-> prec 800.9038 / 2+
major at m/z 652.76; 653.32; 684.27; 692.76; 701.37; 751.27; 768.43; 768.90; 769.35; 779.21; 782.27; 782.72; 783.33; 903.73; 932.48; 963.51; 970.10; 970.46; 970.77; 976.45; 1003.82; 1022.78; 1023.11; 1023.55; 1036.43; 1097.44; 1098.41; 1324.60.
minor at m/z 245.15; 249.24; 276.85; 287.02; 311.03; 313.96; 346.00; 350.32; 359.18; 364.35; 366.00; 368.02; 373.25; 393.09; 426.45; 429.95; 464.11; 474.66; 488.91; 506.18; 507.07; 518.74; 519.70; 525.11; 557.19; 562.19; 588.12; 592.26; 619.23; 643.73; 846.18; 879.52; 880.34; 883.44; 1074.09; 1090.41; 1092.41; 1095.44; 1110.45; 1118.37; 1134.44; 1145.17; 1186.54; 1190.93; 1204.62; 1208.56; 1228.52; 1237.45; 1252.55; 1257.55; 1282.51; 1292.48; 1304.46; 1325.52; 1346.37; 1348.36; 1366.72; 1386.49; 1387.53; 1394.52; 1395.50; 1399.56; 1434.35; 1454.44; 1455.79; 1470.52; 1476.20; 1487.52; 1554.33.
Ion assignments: b3-H2O 346.00, y8²⁺ 488.91, y10²⁺ 619.23, y6 751.27, y7 879.52, b8-NH3 932.48, y8 976.45, a9 1036.43, y9 1090.41, y10 1237.45, y11 1324.60, y11 iso1 1325.52
ID: IYSFNPQVDNLYK
Probability: 40%
Alternative assignments: IYSFNPQVDNIYK (40%); something unlisted (20%)
Measured neutral mass: 1599.793 Da

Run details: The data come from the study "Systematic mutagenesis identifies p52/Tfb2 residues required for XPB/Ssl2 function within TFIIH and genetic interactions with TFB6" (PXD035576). The sample was prepared from Saccharomyces cerevisiae. Recorded for this sample: material: Rad3-protein A immunoprecipitate (TFIIH) from whole-cell extract; medium: CSM minus leucine; extract: IgG pull-down, TEV elution, trypsin digest. Peptides were produced with trypsin as the protease. Measured on Orbitrap Eclipse. Low-resolution MS/MS; allow 0.5 m/z on fragment masses.